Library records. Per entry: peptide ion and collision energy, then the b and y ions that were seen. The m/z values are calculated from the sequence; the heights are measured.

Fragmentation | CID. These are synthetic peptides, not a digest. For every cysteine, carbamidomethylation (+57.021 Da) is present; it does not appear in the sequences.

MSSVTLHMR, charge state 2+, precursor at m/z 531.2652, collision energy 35
• '175.119': 97 [y1]
• '219.080': 135 [b2]
• '306.112': 238 [b3]
• '306.159': 238 [y2]
• '329.179': 52 [y5++]
• '378.689': 87 [b7++]
• '378.713': 87 [y6++]
• '405.180': 74 [b4]
• '422.229': 633 [y7++]
• '443.218': 425 [y3]
• '444.209': 102 [b8++]
• '465.745': 511 [y8++]
• '506.228': 129 [b5]
• '556.302': 340 [y4]
• '619.312': 33 [b6]
• '657.350': 999 [y5]
• '756.371': 393 [b7]
• '756.419': 393 [y6]
• '843.451': 457 [y7]
• '887.411': 120 [b8]
• '930.483': 228 [y8]

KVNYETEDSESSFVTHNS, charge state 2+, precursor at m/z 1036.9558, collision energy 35
• '342.214': 9 [b3]
• '357.152': 95 [y3]
• '458.199': 140 [y4]
• '504.225': 34 [y9++]
• '505.277': 22 [b4]
• '557.268': 93 [y5]
• '598.259': 10 [b10++]
• '605.255': 19 [y11++]
• '634.320': 86 [b5]
• '669.776': 78 [y12++]
• '685.291': 24 [b12++]
• '704.336': 86 [y6]
• '720.300': 32 [y13++]
• '735.367': 83 [b6]
• '791.368': 135 [y7]
• '808.360': 27 [b14++]
• '858.884': 111 [b15++]
• '864.410': 138 [b7]
• '866.353': 56 [y15++]
• '878.400': 269 [y8]
• '923.374': 163 [y16++]
• '927.413': 346 [b16++]
• '972.908': 450 [y17++]
• '979.437': 353 [b8]
• '984.435': 999 [b17++]
• '1007.443': 227 [y9]
• '1066.469': 34 [b9]
• '1094.475': 315 [y10]
• '1195.511': 132 [b10]
• '1209.502': 169 [y11]
• '1282.543': 51 [b11]
• '1338.544': 131 [y12]
• '1369.575': 140 [b12]
• '1439.592': 176 [y13]
• '1516.644': 128 [b13]
• '1568.635': 83 [y14]
• '1615.712': 318 [b14]
• '1716.760': 157 [b15]
• '1731.698': 46 [y15]
• '1845.741': 75 [y16]
• '1853.819': 7 [b16]
• '1944.809': 22 [y17]

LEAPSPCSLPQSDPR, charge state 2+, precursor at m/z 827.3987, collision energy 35
• '243.134': 10 [b2]
• '272.172': 442 [y2]
• '314.171': 27 [b3]
• '387.199': 9 [y3]
• '411.224': 7 [b4]
• '450.233': 2 [y8++]
• '474.231': 23 [y4]
• '498.256': 56 [b5]
• '530.248': 5 [y9++]
• '578.774': 245 [y10++]
• '595.309': 4 [b6]
• '602.289': 14 [y5]
• '622.290': 27 [y11++]
• '670.817': 999 [y12++]
• '699.342': 704 [y6]
• '706.335': 787 [y13++]
• '755.339': 50 [b7]
• '770.857': 12 [y14++]
• '812.426': 72 [y7]
• '842.371': 28 [b8]
• '899.458': 67 [y8]
• '955.455': 463 [b9]
• '1052.508': 17 [b10]
• '1059.489': 17 [y9]
• '1156.542': 347 [y10]
• '1180.567': 40 [b11]
• '1243.574': 27 [y11]
• '1267.599': 31 [b12]
• '1340.626': 100 [y12]
• '1382.626': 487 [b13]
• '1411.663': 17 [y13]
• '1479.678': 4 [b14]
• '1540.706': 1 [y14]

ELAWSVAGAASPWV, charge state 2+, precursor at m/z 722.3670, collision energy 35
• '243.134': 33 [b2]
• '304.166': 53 [y2]
• '314.171': 41 [b3]
• '401.218': 412 [y3]
• '488.250': 912 [y4]
• '500.250': 121 [b4]
• '559.287': 409 [y5]
• '587.282': 138 [b5]
• '630.325': 118 [y6]
• '686.351': 336 [b6]
• '687.346': 635 [y7]
• '757.388': 112 [b7]
• '758.383': 408 [y8]
• '814.409': 59 [b8]
• '857.452': 78 [y9]
• '885.446': 468 [b9]
• '944.484': 225 [y10]
• '956.484': 999 [b10]
• '1043.516': 370 [b11]
• '1130.563': 47 [y11]
• '1140.568': 14 [b12]
• '1201.600': 15 [y12]
• '1326.648': 10 [b13]

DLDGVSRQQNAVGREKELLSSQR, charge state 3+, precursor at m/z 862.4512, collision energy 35
• '303.178': 31 [y2]
• '344.145': 27 [b3]
• '352.208': 13 [y6++]
• '372.188': 38 [b7++]
• '390.210': 74 [y3]
• '401.167': 73 [b4]
• '436.217': 20 [b8++]
• '477.242': 173 [y4]
• '480.777': 28 [y8++]
• '500.235': 70 [b5]
• '500.246': 70 [b9++]
• '545.299': 23 [y9++]
• '557.268': 38 [b10++]
• '587.267': 35 [b6]
• '590.326': 233 [y5]
• '592.786': 24 [b11++]
• '623.349': 54 [y10++]
• '642.321': 160 [b12++]
• '651.860': 158 [y11++]
• '701.394': 210 [y12++]
• '703.410': 936 [y6]
• '736.913': 999 [y13++]
• '793.934': 268 [y14++]
• '813.403': 547 [b15++]
• '832.452': 477 [y7]
• '871.427': 67 [b8]
• '877.451': 416 [b16++]
• '921.993': 607 [y16++]
• '941.972': 343 [b17++]
• '960.547': 552 [y8]
• '998.514': 196 [b18++]
• '999.485': 134 [b9]
• '1043.559': 310 [y18++]
• '1055.056': 163 [b19++]
• '1089.590': 543 [y9]
• '1093.093': 133 [y19++]
• '1098.572': 122 [b20++]
• '1113.528': 309 [b10]
• '1121.604': 37 [y20++]
• '1142.088': 89 [b21++]
• '1184.565': 166 [b11]
• '1206.117': 625 [b22++]
• '1235.660': 7 [y22++]
• '1245.691': 8 [y10]
• '1283.634': 122 [b12]
• '1302.712': 10 [y11]
• '1340.655': 45 [b13]
• '1401.781': 3 [y12]
• '1472.818': 3 [y13]
• '1496.756': 5 [b14]
• '1586.861': 2 [y14]
• '1625.799': 4 [b15]

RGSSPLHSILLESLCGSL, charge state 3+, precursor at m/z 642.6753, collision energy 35
• '214.130': 2 [b2]
• '219.134': 31 [y2]
• '243.127': 14 [b5++]
• '276.155': 92 [y3]
• '301.162': 3 [b3]
• '368.198': 47 [b7++]
• '388.194': 6 [b4]
• '411.714': 99 [b8++]
• '436.186': 302 [y4]
• '468.257': 155 [b9++]
• '485.247': 15 [b5]
• '524.799': 568 [b10++]
• '549.270': 90 [y5]
• '581.341': 271 [b11++]
• '598.331': 114 [b6]
• '636.302': 30 [y6]
• '645.862': 60 [b12++]
• '689.378': 125 [b13++]
• '721.390': 8 [y13++]
• '735.390': 24 [b7]
• '745.920': 391 [b14++]
• '765.345': 94 [y7]
• '813.432': 5 [y15++]
• '822.422': 11 [b8]
• '825.935': 999 [b15++]
• '854.446': 428 [b16++]
• '856.948': 21 [y16++]
• '878.429': 74 [y8]
• '885.459': 12 [y17++]
• '935.506': 23 [b9]
• '991.513': 24 [y9]
• '1048.590': 25 [b10]
• '1104.597': 4 [y10]
• '1161.674': 2 [b11]
• '1191.629': 1 [y11]
• '1290.716': 1 [b12]

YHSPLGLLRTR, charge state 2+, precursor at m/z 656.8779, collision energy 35
• '276.167': 97 [y2]
• '301.130': 999 [b2]
• '328.164': 12 [b6++]
• '358.232': 93 [y6++]
• '388.162': 443 [b3]
• '432.268': 102 [y3]
• '441.248': 69 [b8++]
• '463.301': 360 [y8++]
• '485.214': 71 [b4]
• '506.817': 826 [y9++]
• '519.298': 105 [b9++]
• '545.352': 88 [y4]
• '569.822': 71 [b10++]
• '575.346': 387 [y10++]
• '598.298': 193 [b5]
• '715.457': 130 [y6]
• '768.404': 65 [b7]
• '828.541': 45 [y7]
• '881.488': 80 [b8]
• '925.594': 781 [y8]
• '1012.626': 423 [y9]
• '1037.589': 71 [b9]
• '1138.637': 192 [b10]
• '1149.685': 9 [y10]

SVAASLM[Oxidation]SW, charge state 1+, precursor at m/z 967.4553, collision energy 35
• '292.129': 11 [y2]
• '329.182': 19 [b4]
• '416.214': 27 [b5]
• '439.165': 261 [y3]
• '529.298': 154 [b6]
• '552.249': 221 [y4]
• '639.281': 395 [y5]
• '676.333': 346 [b7]
• '710.318': 468 [y6]
• '763.365': 724 [b8]
• '781.355': 999 [y7]
• '880.423': 3 [y8]

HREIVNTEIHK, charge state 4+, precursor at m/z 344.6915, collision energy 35
• '133.090': 1 [y3+++]
• '141.741': 1 [b3+++]
• '142.589': 28 [y2++]
• '147.113': 169 [y1]
• '176.104': 1 [y4+++]
• '199.132': 432 [y3++]
• '209.787': 1 [y5+++]
• '212.109': 58 [b3++]
• '212.459': 58 [b5+++]
• '250.473': 2 [b6+++]
• '263.653': 75 [y4++]
• '268.651': 310 [b4++]
• '284.156': 325 [b7+++]
• '284.172': 325 [y2]
• '294.167': 26 [b2]
• '314.177': 161 [y5++]
• '318.185': 328 [b5++]
• '318.519': 119 [y8+++]
• '327.170': 156 [b8+++]
• '361.533': 60 [y9+++]
• '364.865': 6 [b9+++]
• '371.198': 28 [y6++]
• '375.206': 876 [b6++]
• '397.256': 999 [y3]
• '410.551': 485 [b10+++]
• '420.732': 39 [y7++]
• '423.210': 39 [b3]
• '425.730': 932 [b7++]
• '477.274': 16 [y8++]
• '490.251': 579 [b8++]
• '526.298': 135 [y4]
• '536.294': 40 [b4]
• '541.796': 12 [y9++]
• '546.793': 117 [b9++]
• '615.323': 1 [b10++]
• '627.346': 13 [y5]
• '635.362': 53 [b5]
• '741.389': 7 [y6]
• '749.405': 16 [b6]
• '979.496': 4 [b8]

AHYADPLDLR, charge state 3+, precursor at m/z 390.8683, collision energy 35
• '144.605': 1 [y2++]
• '175.119': 26 [y1]
• '202.119': 8 [y3++]
• '209.103': 12 [b2]
• '258.661': 3 [y4++]
• '279.619': 68 [b5++]
• '288.203': 189 [y2]
• '307.187': 368 [y5++]
• '328.145': 280 [b6++]
• '364.701': 11 [y6++]
• '372.167': 56 [b3]
• '384.687': 182 [b7++]
• '400.219': 2 [y7++]
• '403.230': 999 [y3]
• '442.201': 117 [b8++]
• '443.204': 26 [b4]
• '481.751': 49 [y8++]
• '498.743': 8 [b9++]
• '516.314': 97 [y4]
• '550.280': 4 [y9++]
• '558.231': 354 [b5]
• '613.367': 45 [y5]
• '655.283': 382 [b6]
• '728.394': 1 [y6]
• '768.367': 5 [b7]
• '883.394': 2 [b8]

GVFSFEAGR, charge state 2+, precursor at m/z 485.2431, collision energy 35
• '157.097': 57 [b2]
• '175.119': 14 [y1]
• '216.614': 1 [y4++]
• '232.140': 82 [y2]
• '290.148': 5 [y5++]
• '303.178': 116 [y3]
• '304.166': 129 [b3]
• '333.664': 2 [y6++]
• '391.198': 175 [b4]
• '407.198': 999 [y7++]
• '432.220': 310 [y4]
• '456.732': 10 [y8++]
• '538.266': 91 [b5]
• '579.289': 328 [y5]
• '666.321': 401 [y6]
• '667.309': 199 [b6]
• '738.346': 63 [b7]
• '795.367': 34 [b8]
• '813.389': 463 [y7]
• '912.457': 1 [y8]

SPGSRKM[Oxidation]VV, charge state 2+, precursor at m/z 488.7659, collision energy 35
• '185.092': 76 [b2]
• '217.155': 65 [y2]
• '242.114': 41 [b3]
• '243.127': 8 [b5++]
• '307.174': 6 [b6++]
• '324.697': 34 [y5++]
• '329.146': 20 [b4]
• '368.213': 23 [y6++]
• '380.692': 345 [b7++]
• '396.723': 532 [y7++]
• '430.226': 999 [b8++]
• '445.250': 619 [y8++]
• '613.342': 304 [b6]
• '648.386': 13 [y5]
• '735.418': 93 [y6]
• '760.377': 72 [b7]
• '792.440': 226 [y7]
• '859.445': 31 [b8]
• '889.492': 5 [y8]